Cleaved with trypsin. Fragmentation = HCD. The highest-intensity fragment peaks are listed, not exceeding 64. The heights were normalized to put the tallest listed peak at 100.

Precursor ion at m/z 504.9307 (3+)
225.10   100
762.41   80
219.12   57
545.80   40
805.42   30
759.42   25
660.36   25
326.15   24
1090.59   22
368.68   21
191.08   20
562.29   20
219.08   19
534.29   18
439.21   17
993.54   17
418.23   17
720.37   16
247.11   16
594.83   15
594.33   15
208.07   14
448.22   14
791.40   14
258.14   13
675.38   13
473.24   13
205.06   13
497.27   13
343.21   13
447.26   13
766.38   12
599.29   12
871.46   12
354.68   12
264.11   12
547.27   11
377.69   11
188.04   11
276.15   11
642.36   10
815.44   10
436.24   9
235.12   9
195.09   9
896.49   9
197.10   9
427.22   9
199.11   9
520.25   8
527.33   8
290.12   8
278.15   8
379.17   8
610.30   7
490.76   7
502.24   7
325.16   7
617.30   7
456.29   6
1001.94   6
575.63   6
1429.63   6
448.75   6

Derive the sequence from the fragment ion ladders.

The uncharged mass of the precursor at m/z 504.9307 (3+) is 1511.770 Da.

y ladder as read from the C-terminus, with water plus a proton (19.018) as the base:
y2 276.15: +257.13 = tentatively A + W, or E + K, or R + T, order unknown
y4 418.23: +142.08 = a mass that would fit A + A
y5 547.27: +129.04 = E
y6 660.36: +113.09 = L/I
y7 759.42: +99.06 = V
y8 896.49: +137.07 = H
y9 993.54: +97.05 = P
y10 1090.59: +97.05 = P
Delta mass, final y ion to intact peptide (MH+): 422.19 = a gap of unknown composition

Reading the b ions from the N-terminus, with a proton (1.007) as the start:
b2 225.10: +224.09 = tentatively H + S, order unknown
b3 326.15: +101.05 = T
b5 520.25: +194.10 = tentatively G + H, or P + P, order unknown
b6 617.30: +97.05 = P

Across the two ladders, b 326.15 to the complement of y 1090.59: 97.04 = P

Partial sequence: <gap 224.09>TPPPHVLE<gap 142.08><gap 257.13>. Read L as L or I.

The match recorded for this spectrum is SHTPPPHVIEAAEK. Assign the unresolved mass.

The gap of 224.09 is SH, calculated 224.091.
The gap of 142.08 is AA, calculated 142.074.
The gap of 257.13 is EK, calculated 257.138.
Peptide mass: 1511.773 Da (calculated).

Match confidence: 99%
Fragment assignments: [(197.10, "a2"), (199.11, "internal-TP"), (225.10, "b2"), (235.12, "internal-PH"), (258.14, "y2-18"), (276.15, "y2"), (326.15, "b3"), (368.68, "b7-18^2+"), (377.69, "b7^2+"), (418.23, "y4"), (427.22, "b8^2+"), (448.75, "y8^2+"), (497.27, "y9^2+"), (502.24, "b5-18"), (520.25, "b5"), (545.80, "y10^2+"), (547.27, "y5"), (594.33, "y11^2+"), (594.83, "y11^2+ M+1"), (599.29, "b6-18"), (617.30, "b6"), (660.36, "y6"), (759.42, "y7"), (896.49, "y8"), (993.54, "y9"), (1090.59, "y10")]
Likely interfering peptide: M[+15.9949]AAWSVNSK [z=2] - b2 219.08, b3 290.12, y4 447.26, y5 534.29, y6 720.37, y7 791.40